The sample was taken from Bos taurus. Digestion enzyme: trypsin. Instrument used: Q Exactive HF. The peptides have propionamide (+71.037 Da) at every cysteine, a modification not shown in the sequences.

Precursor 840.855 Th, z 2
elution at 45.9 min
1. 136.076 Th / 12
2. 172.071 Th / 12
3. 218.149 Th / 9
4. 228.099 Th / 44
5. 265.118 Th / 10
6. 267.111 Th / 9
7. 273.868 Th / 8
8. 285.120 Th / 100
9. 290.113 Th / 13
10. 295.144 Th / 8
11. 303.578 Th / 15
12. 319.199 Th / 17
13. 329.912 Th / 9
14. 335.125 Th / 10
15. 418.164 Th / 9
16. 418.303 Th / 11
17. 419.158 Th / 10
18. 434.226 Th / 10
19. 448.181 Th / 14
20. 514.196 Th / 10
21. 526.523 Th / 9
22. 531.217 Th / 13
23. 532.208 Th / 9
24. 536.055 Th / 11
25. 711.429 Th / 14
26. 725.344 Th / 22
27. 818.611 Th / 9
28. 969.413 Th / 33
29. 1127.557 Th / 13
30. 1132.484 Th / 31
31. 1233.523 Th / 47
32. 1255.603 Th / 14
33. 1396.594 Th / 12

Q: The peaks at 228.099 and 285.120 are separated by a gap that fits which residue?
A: The observed gap, 57.021, agrees with the residue mass of glycine (G), 57.021.

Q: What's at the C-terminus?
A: Lysine, symbol K.

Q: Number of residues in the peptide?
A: Residue count: 14.

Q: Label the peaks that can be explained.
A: 218.15: y2+ | 319.20: y3+ | 434.23: y4+ | 725.34: y6+ | 969.41: y8+ | 1132.48: y9+ | 1233.52: y10+ | 1396.59: y11+ | 228.10: b2+ | 285.12: b3+ | 448.18: b4+ | 267.11: b3-H2O+ | 531.22: b5-H2O+ | 532.21: b5-NH3+ | 172.07: int(NG) | 265.12: int(YT) | 136.08: Y immonium

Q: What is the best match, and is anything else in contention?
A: [Acetyl]-ANGYTYEDYQDTAK
Probability: 0.99